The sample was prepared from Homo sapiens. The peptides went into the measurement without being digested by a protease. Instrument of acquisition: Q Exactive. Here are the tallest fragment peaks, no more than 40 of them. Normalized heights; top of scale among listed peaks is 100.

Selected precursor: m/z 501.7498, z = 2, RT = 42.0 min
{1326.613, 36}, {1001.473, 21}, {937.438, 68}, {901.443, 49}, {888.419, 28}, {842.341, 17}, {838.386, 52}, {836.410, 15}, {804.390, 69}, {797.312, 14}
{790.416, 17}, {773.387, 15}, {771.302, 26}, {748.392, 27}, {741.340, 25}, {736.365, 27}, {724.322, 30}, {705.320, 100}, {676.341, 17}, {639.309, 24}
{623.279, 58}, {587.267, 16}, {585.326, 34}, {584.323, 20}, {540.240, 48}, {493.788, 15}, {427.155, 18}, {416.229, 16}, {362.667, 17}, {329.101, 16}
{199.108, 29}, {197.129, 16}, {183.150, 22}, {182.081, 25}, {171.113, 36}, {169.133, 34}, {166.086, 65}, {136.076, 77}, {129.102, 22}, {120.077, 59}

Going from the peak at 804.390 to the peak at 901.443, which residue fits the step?
Gap: 97.053 | Match: proline (P) | Residue mass: 97.053

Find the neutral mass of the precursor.
Neutral mass: 1001.485 Da; formula: (m/z − 1.00728) × 2.

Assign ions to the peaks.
[(166.09, "y1 +F"), (416.23, "y3 +HL"), (705.32, "y6 +SSD"), (804.39, "y7 +V"), (901.44, "y8 +P"), (199.11, "b2 +TP"), (587.27, "b6"), (724.32, "b7 +H"), (362.67, "b7²⁺"), (171.11, "a2"), (427.16, "int SSDH"), (623.28, "int PVSSDH")]

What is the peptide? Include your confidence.
TPVSSDHLF
Match confidence: 0.99

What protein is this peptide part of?
Kelch domain-containing protein 2 (KLHDC2, Q9Y2U9), residues 274 to 282.

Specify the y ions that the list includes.
y1, y3, y6, y7 and y8.

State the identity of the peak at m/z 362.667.
The annotation at m/z 362.667 is b7²⁺, which stands for the first 7 residues (TPVSSDH), charge 2+.

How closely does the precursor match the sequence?
m/z calculated: 501.7482. Resulting error: +3.2 ppm.